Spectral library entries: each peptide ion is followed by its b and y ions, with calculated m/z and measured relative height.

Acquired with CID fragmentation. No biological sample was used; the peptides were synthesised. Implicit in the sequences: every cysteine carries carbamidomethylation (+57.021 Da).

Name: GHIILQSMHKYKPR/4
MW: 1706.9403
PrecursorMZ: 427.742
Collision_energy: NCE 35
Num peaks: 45
134.094 6 y3(3+)
136.589 8 y2(2+)
175.119 29 y1
188.448 1 y4(3+)
195.088 283 b2
200.637 27 y3(2+)
211.132 14 b4(2+)
231.147 53 y5(3+)
267.674 62 b5(2+)
272.172 94 y2
276.833 28 y6(3+)
282.169 27 y4(2+)
308.172 320 b3
320.513 18 y7(3+)
331.703 60 b6(2+)
346.216 48 y5(2+)
375.219 23 b7(2+)
382.546 19 b10(3+)
392.210 41 y9(3+)
400.267 78 y3
414.746 575 y6(2+)
421.256 456 b4
436.901 9 b11(3+)
479.599 94 b12(3+)
480.266 251 y7(2+)
505.294 656 y12(3+)
509.269 19 b9(2+)
511.950 24 b13(3+)
523.782 999 y8(2+)
534.340 416 b5
563.330 87 y4
573.316 16 b10(2+)
587.811 352 y9(2+)
644.353 307 y10(2+)
654.848 5 b11(2+)
662.398 37 b6
691.425 44 y5
700.895 16 y11(2+)
718.895 3 b12(2+)
749.430 22 b7
757.437 4 y12(2+)
767.422 1 b13(2+)
828.484 6 y6
880.471 1 b8
1046.556 1 y8

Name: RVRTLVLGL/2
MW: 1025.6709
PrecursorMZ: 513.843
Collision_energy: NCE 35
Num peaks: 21
189.123 266 y2
256.177 28 b2
257.166 135 b4(2+)
302.207 175 y3
313.708 243 b5(2+)
363.243 481 b6(2+)
386.258 19 y7(2+)
401.276 457 y4
412.278 179 b3
419.785 747 b7(2+)
435.792 206 y8(2+)
448.295 999 b8(2+)
513.326 1 b4
514.360 1 y5
615.408 22 y6
626.410 29 b5
725.478 113 b6
771.509 47 y7
838.562 34 b7
870.577 145 y8
895.584 133 b8

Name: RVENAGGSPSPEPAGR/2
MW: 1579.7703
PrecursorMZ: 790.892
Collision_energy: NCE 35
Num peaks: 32
232.140 13 y2
256.177 9 b2
385.219 190 b3
386.191 14 b8(2+)
400.230 677 y4
499.262 34 b4
506.246 25 y11(2+)
526.760 22 b11(2+)
529.273 5 y5
570.299 25 b5
591.281 66 b12(2+)
626.326 478 y6
627.321 468 b6
675.326 18 b14(2+)
684.342 26 b7
712.842 39 y15(2+)
713.358 45 y7
771.374 134 b8
810.410 122 y8
868.427 16 b9
897.442 53 y9
954.464 191 y10
955.459 220 b10
1011.485 96 y11
1052.512 38 b11
1082.522 65 y12
1181.555 999 b12
1196.565 297 y13
1325.608 64 y14
1349.644 59 b14
1406.666 56 b15
1424.676 155 y15

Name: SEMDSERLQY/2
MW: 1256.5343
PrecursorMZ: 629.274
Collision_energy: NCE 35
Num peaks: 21
182.081 152 y1
217.082 426 b2
310.140 268 y2
348.122 118 b3
398.203 223 y6(2+)
418.166 26 b7(2+)
423.224 145 y3
463.149 275 b4
474.708 225 b8(2+)
521.237 999 y8(2+)
550.181 174 b5
579.325 300 y4
585.758 52 y9(2+)
679.224 90 b6
708.367 205 y5
795.400 345 y6
835.325 410 b7
910.427 444 y7
948.409 873 b8
1041.467 525 y8
1076.468 665 b9

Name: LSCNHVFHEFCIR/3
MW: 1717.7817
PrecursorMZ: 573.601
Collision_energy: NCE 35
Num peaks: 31
175.119 40 y1
201.123 122 b2
224.620 15 y3(2+)
288.203 64 y2
298.155 28 y4(2+)
306.632 7 b5(2+)
356.166 60 b6(2+)
361.154 19 b3
429.700 11 b7(2+)
431.205 255 y6(2+)
448.234 75 y3
475.197 84 b4
498.229 271 b8(2+)
504.740 114 y7(2+)
554.274 258 y8(2+)
562.751 170 b9(2+)
595.302 301 y4
612.256 112 b5
622.803 202 y9(2+)
679.825 194 y10(2+)
711.324 66 b6
716.300 31 b11(2+)
724.345 303 y5
759.840 999 y11(2+)
772.842 32 b12(2+)
803.356 905 y12(2+)
858.393 112 b7
861.404 94 y6
995.452 13 b8
1008.472 69 y7
1107.540 10 y8

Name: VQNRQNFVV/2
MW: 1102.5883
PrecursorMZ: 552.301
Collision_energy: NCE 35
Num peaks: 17
217.155 64 y2
228.134 34 b2
342.177 4 b3
364.223 11 y3
370.694 5 b6(2+)
444.228 355 b7(2+)
478.266 5 y4
493.762 999 b8(2+)
498.278 32 b4
606.325 5 y5
626.337 31 b5
740.380 42 b6
762.426 6 y6
876.469 54 y7
887.448 187 b7
986.517 18 b8
1004.527 1 y8

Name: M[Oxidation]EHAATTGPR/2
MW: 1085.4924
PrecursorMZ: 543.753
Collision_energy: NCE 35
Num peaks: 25
175.119 32 y1
266.148 22 y5(2+)
272.172 101 y2
277.085 10 b2
278.613 21 b5(2+)
329.137 194 b6(2+)
329.193 194 y3
337.185 13 y7(2+)
405.714 999 y8(2+)
408.171 22 b8(2+)
414.144 189 b3
430.241 300 y4
456.698 70 b9(2+)
470.236 62 y9(2+)
485.181 291 b4
531.289 378 y5
556.218 123 b5
602.326 420 y6
657.266 134 b6
673.363 456 y7
758.314 60 b7
810.422 256 y8
815.335 18 b8
912.388 60 b9
939.464 44 y9

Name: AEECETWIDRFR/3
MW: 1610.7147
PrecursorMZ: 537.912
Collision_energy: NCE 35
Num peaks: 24
175.119 5 y1
201.087 233 b2
239.648 22 y3(2+)
297.161 15 y4(2+)
322.187 4 y2
330.130 33 b3
353.703 50 y5(2+)
478.288 19 y3
490.160 18 b4
561.788 115 y8(2+)
593.315 1 y4
619.203 11 b5
641.803 290 y9(2+)
645.775 3 b10(2+)
706.325 999 y10(2+)
706.399 999 y5
719.309 3 b11(2+)
720.250 7 b6
770.846 152 y11(2+)
892.479 1 y6
906.330 6 b7
993.526 1 y7
1019.414 1 b8
1134.441 2 b9

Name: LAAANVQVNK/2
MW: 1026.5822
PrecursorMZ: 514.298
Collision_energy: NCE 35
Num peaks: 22
147.113 7 y1
185.128 242 b2
256.166 149 b3
261.156 163 y2
294.179 1 y5(2+)
327.203 96 b4
351.201 14 y6(2+)
360.224 187 y3
386.719 6 y7(2+)
422.238 291 y8(2+)
441.246 66 b5
457.756 72 y9(2+)
488.283 351 y4
540.314 111 b6
587.351 180 y5
668.373 98 b7
701.394 463 y6
767.441 135 b8
772.431 334 y7
843.468 999 y8
881.484 65 b9
914.505 108 y9

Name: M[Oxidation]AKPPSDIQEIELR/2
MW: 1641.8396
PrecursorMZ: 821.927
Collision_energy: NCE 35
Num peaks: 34
288.203 33 y2
347.175 53 b3
372.173 4 b7(2+)
417.246 14 y3
444.228 9 b4
508.275 11 y8(2+)
530.330 26 y4
541.280 4 b5
551.791 2 y9(2+)
557.266 6 b10(2+)
600.317 24 y10(2+)
613.808 2 b11(2+)
628.312 4 b6
648.843 493 y11(2+)
659.372 14 y5
678.329 4 b12(2+)
712.891 169 y12(2+)
734.871 4 b13(2+)
743.339 56 b7
748.409 18 y13(2+)
787.431 22 y6
856.423 8 b8
900.515 121 y7
984.482 6 b9
1015.542 17 y8
1102.574 29 y9
1113.525 17 b10
1199.627 87 y10
1226.609 11 b11
1296.679 999 y11
1355.651 29 b12
1424.774 7 y12
1468.735 11 b13
1495.812 13 y13